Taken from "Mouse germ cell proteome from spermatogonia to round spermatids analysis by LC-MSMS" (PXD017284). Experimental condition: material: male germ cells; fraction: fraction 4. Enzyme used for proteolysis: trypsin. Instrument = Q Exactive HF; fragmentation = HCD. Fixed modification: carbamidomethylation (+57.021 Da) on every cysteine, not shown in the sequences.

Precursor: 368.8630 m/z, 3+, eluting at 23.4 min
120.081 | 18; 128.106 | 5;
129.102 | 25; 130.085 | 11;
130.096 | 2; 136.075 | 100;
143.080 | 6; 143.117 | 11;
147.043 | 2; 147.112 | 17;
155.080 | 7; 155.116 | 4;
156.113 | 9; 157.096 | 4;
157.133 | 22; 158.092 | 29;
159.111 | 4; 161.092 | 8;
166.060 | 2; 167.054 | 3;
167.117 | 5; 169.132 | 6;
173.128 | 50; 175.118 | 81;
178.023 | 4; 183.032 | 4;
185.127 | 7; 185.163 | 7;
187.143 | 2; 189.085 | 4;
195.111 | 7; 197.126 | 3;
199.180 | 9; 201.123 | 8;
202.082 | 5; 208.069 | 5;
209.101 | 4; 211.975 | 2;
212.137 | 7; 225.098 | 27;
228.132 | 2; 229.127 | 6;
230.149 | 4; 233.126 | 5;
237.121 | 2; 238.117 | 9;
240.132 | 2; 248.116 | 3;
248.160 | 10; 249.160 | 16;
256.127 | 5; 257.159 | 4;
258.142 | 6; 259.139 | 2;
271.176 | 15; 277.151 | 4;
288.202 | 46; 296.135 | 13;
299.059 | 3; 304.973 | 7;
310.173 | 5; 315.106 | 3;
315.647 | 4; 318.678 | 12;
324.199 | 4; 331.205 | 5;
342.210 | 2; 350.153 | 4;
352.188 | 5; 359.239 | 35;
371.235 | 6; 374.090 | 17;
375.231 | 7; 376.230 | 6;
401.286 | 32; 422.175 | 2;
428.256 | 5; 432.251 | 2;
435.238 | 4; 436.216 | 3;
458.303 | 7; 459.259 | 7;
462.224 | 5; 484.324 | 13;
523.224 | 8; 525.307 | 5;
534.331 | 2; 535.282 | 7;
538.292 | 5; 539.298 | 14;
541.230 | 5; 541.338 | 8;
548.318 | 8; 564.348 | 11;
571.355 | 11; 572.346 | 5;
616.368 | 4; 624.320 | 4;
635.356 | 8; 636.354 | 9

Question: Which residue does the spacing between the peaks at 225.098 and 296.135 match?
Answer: The spacing comes out at 71.037. That corresponds to alanine (A), residue mass 71.037.

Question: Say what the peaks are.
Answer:
y1 +R 175.118
y2 +I 288.202
y3 +L 401.286
y4 +Y 564.348
b2 +SH 225.098
b3 +A 296.135
b6 +SGT 541.230
y1-NH3 158.092
y2-NH3 271.176
y5-H2O(2+) 324.199
b5-H2O 422.175
b6-H2O 523.224
immonium Y 136.075

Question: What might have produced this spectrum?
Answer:
  SHASGTYLIR (99%)

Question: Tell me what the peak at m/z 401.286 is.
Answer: You are looking at y3 at m/z 401.286, which corresponds to the last 3 residues (LIR), charge 1+.